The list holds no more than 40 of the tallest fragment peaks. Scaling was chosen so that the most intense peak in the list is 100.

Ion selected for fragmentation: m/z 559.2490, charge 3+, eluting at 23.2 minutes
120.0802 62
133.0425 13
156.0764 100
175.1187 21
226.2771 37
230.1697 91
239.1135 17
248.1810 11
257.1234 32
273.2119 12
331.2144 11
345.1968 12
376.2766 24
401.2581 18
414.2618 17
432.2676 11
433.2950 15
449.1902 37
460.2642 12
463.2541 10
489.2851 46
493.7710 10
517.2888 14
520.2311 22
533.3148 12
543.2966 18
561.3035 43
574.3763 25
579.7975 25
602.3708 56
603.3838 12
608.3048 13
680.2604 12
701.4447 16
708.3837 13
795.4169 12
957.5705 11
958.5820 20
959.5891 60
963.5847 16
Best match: [TMT6plex]-ETTFSSNC[Carbamidomethyl]AGC[Carbamidomethyl]GR (confident, 99%)
Modified residues: a TMT 6/10/11-plex tag on the N-terminus, carbamidomethylation on C8 and carbamidomethylation on C11 | Chemical formula: C63[13C]4H107N20[15N]O25S2 | Intensity explained: 38% | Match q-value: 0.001 | Source protein: Actin-binding LIM protein 1 (ABLIM1, O14639) | Taxon: Homo sapiens | Residues whose order the peaks leave open: E1-T2, S6-N7, G10-G12
Interpreted peaks: 175.1187 [y1]; 449.1902 [y4]; 520.2311 [y5]; 680.2604 [y6]; 460.2642 [b2]; 561.3035 [b3]; 708.3837 [b4]; 795.4169 [b5]; 543.2966 [b3-H2O]; 331.2144 [a1]; 432.2676 [a2]; 533.3148 [a3]; 120.0802 [immonium F]; 133.0425 [immonium C(cam)]; 230.1697 [tag ion]

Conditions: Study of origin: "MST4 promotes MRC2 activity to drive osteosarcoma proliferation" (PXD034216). Origin (species): Homo sapiens. Conditions of this sample: strain: SaOS-2; material: osteosarcoma cells; tmt mix: MST4 overexpression and empty vector control, three replicates each. The digesting enzyme was trypsin. Recorded with HCD fragmentation (instrument: Orbitrap Fusion).